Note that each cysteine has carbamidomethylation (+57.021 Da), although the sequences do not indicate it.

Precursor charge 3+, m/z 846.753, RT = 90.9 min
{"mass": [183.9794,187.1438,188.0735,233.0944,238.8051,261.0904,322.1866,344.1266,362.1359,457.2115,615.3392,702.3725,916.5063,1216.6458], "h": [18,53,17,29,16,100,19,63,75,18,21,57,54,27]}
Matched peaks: 233.0944 = a2 | 261.0904 = b2 | 344.1266 = b3-H2O | 362.1359 = b3 | 457.2115 = b4-H2O | 615.3392 = y5 | 702.3725 = y6 | 916.5063 = y8 | 1216.6458 = y11
Putative peptide: METLASQFEDAVSNVTISPDKQK
Probability correct: 0.90
Could also be: none close
Elemental formula: C108H176N28O40S
Explained intensity: 78%
Cleavages seen: 6 of 22
Observed mass: 2537.237 Da
Order taken from the database: M1-E2, L4-V12, S13-V15, T16-I17, P19-K23

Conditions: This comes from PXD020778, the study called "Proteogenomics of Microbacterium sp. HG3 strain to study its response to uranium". The biological material was derived from Microbacterium sp. Sample conditions: strain: HG3. Proteins were cut into peptides with trypsin. The instrument in this experiment was Q Exactive HF.